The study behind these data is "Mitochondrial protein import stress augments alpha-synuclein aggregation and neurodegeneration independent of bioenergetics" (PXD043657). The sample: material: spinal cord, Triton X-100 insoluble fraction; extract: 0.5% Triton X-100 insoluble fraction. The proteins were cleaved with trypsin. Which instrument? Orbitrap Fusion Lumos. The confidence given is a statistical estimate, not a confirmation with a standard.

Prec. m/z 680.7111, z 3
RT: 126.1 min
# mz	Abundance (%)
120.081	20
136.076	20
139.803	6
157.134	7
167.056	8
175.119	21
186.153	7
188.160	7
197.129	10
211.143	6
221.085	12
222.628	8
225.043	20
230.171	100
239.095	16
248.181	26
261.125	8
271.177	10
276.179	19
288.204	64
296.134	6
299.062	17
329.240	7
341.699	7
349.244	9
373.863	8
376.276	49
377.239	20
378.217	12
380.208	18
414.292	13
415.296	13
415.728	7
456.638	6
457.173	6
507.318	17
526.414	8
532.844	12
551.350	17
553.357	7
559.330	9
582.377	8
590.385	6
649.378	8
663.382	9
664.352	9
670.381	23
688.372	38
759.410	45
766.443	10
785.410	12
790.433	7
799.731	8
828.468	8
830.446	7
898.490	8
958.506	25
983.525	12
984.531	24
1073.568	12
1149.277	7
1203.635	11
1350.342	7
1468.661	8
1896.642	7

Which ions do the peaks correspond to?
376.276: y1, 507.318: y2, 670.381: y3, 785.410: y4, 898.490: y5, 559.330: b3, 688.372: b4, 759.410: b5, 830.446: b6, 958.506: b7, 136.076: imm(Y), 230.171: whole tag

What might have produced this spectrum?
[TMT6plex]-TVEEAAQLALDYMK[TMT6plex] (confidence 98%)